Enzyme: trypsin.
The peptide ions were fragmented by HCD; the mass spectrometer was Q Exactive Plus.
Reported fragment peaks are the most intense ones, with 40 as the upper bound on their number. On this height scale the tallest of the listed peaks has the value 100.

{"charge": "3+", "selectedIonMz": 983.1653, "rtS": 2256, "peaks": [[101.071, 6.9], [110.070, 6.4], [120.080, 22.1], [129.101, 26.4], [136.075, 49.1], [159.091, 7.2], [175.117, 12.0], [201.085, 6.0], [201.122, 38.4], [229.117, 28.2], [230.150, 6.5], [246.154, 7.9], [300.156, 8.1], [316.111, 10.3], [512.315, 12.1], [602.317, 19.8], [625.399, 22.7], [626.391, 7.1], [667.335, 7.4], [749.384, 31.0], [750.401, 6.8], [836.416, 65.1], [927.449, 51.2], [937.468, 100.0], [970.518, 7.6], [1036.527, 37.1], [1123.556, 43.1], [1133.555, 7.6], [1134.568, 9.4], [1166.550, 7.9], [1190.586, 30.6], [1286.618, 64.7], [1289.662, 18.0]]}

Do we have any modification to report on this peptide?
No.

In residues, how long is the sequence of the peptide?
Number of residues: 27.

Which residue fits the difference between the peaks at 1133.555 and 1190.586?
Difference 57.031, in line with glycine (G) (residue mass 57.021).

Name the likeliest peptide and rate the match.
KAAQILSEEYGVASDVYSVTSFNELAR
Chance of being right: 99%

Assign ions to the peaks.
y8 (937.468); y7 (836.416); y11 (1286.618); Y immonium (136.075); y10 (1123.556); internal-LS (201.122); y9 (1036.527); y6 (749.384); b11 (1190.586); b6 (625.399); F immonium (120.080); y5 (602.317); b12 (1289.662); b5 (512.315); y1 (175.117); b10 iso1 (1134.568); y2 (246.154); b10 (1133.555); b9 (970.518); Q immonium (101.071)

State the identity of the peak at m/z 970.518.
The peak at m/z 970.518 is b9: the first 9 residues (KAAQILSEE), charge 1+.